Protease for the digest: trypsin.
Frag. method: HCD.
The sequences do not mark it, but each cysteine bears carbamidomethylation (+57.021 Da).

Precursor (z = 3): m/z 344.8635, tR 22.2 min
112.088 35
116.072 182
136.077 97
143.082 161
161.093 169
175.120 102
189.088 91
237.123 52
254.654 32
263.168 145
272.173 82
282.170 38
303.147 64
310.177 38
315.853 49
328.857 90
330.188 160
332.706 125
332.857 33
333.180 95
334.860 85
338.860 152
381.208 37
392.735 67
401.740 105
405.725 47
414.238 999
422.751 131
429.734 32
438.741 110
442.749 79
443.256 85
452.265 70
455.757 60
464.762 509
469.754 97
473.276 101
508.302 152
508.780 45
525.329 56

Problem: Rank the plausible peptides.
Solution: STYRPRPR
Reliability: highly likely, 95%

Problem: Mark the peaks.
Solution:
| m/z | ion |
|---|---|
| 112.088 | immonium R-NH3 |
| 136.077 | immonium Y |
| 161.093 | a2 |
| 175.120 | y1 |
| 189.088 | b2 |
| 254.654 | y4-NH3 2+ |
| 263.168 | y4 2+ |
| 272.173 | y2 |
| 282.170 | y6 3+ |
| 315.853 | y7 3+ |
| 332.706 | y5-NH3 2+ |
| 338.860 | precursor-H2O 3+ |
| 381.208 | b6 2+ |
| 414.238 | y6-NH3 2+ |
| 422.751 | y6 2+ |
| 429.734 | b7 2+ |
| 464.762 | y7-NH3 2+ |
| 473.276 | y7 2+ |
| 508.302 | y4-NH3 |
| 525.329 | y4 |